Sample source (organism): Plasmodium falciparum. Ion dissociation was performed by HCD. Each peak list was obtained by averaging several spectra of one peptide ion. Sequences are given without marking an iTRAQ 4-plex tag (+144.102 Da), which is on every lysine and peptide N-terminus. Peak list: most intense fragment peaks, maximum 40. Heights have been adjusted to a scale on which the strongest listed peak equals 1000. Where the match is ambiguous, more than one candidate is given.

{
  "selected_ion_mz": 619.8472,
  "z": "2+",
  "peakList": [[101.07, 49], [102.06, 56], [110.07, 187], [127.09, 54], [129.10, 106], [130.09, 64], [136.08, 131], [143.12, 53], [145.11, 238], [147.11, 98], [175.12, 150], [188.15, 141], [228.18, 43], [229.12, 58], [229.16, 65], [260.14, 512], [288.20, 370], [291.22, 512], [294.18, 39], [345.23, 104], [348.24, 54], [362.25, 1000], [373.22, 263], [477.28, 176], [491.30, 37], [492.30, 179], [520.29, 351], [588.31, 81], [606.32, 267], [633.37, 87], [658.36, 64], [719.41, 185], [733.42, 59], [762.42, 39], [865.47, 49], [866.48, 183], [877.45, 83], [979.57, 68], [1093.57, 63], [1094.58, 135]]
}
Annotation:
291.22,y1
362.25,y2
477.28,y3
606.32,y4
719.41,y5
866.48,y6
979.57,y7
260.14,b1
373.22,b2
520.29,b3
633.37,b4
762.42,b5
877.45,b6
588.31,y4-18
345.23,a2
492.30,a3
102.06,immonium E
145.11,tag ion
Best match: DIFIEDAK
How sure: 0.99
Modified residues: only the fixed ones | Chemical formula: C51[13C]6H91N11[15N]2O17 | Theoretical neutral mass: 1237.6798 Da | Matched intensity: 68%